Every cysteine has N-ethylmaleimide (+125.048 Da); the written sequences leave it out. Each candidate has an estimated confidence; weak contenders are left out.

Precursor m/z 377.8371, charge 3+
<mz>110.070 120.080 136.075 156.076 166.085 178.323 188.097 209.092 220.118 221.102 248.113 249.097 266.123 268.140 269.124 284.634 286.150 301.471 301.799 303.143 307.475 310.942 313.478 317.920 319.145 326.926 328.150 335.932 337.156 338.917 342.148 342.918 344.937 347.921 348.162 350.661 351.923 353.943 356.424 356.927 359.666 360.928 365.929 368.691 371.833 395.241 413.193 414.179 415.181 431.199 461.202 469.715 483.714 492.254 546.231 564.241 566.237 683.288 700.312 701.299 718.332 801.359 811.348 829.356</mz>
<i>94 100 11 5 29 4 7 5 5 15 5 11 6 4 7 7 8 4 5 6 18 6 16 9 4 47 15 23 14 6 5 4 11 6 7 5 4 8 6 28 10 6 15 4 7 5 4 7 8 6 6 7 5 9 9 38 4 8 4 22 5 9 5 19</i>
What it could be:
1) ERYDHQHF, 99%
Formula: C50H66N16O15
Mass error: +0.1 ppm
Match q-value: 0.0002
Precursor neutral mass: 1130.489 Da
Residues whose order the peaks leave open: E1-R2
Peak labels:
110.070 → immonium H
120.080 → immonium F
136.075 → immonium Y
166.085 → y1
266.123 → internal HQ
268.140 → b2-H2O
269.124 → b2-NH3
284.634 → y4^2
286.150 → b2
303.143 → y2
342.148 → y5^2
371.833 → precursor-H2O^3
413.193 → y3-H2O
414.179 → y3-NH3
415.181 → b6^2
431.199 → y3
483.714 → b7^2
546.231 → b4-H2O
564.241 → b4
683.288 → y5
701.299 → b5
801.359 → a6
811.348 → b6-H2O
829.356 → b6

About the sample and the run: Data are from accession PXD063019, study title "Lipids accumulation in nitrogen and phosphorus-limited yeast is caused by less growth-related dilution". Species in the dataset: Yarrowia lipolytica and Rhodotorula toruloides. Recorded for this sample: strain: IFO0880; material: cells; method: label-free data-dependent acquisition, Orbitrap Fusion Lumos. Digested with trypsin. The method of fragmentation was HCD.